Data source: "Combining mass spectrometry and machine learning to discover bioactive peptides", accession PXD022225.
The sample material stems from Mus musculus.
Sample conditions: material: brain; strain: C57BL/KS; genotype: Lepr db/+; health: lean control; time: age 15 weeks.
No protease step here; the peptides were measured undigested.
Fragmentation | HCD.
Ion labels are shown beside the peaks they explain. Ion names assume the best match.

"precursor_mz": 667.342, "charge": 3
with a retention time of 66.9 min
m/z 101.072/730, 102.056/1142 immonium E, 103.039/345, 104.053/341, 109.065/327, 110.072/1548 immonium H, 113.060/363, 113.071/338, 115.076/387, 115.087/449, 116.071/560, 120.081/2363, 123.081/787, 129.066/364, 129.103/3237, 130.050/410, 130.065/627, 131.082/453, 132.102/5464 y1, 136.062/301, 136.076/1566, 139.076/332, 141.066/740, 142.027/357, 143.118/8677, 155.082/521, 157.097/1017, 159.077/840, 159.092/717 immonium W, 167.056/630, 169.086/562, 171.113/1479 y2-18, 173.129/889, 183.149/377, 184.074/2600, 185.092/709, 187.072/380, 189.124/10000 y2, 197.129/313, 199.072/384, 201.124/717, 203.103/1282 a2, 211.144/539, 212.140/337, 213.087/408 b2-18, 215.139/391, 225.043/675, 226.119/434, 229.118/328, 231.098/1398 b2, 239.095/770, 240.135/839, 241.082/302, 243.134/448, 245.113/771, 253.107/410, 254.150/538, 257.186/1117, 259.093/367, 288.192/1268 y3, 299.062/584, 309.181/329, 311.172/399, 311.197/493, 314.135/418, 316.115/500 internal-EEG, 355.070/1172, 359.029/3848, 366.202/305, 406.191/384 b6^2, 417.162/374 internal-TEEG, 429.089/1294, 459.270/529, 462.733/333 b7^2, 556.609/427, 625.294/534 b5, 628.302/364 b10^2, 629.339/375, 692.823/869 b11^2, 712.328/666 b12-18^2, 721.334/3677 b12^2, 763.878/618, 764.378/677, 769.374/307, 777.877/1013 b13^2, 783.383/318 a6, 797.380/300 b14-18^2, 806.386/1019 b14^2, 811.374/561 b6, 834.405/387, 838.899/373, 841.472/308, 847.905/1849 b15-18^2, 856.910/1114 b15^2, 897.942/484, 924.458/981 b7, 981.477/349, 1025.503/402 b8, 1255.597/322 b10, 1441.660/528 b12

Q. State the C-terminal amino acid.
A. L/I, that is, leucine or isoleucine.

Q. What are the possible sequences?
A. TEKHEWITTEEGIGTVGI, 99%

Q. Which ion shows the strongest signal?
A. Ion y2 is the peak at m/z 189.124: the last 2 residues (GI), charge 1+.

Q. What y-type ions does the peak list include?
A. y1, y2 and y3.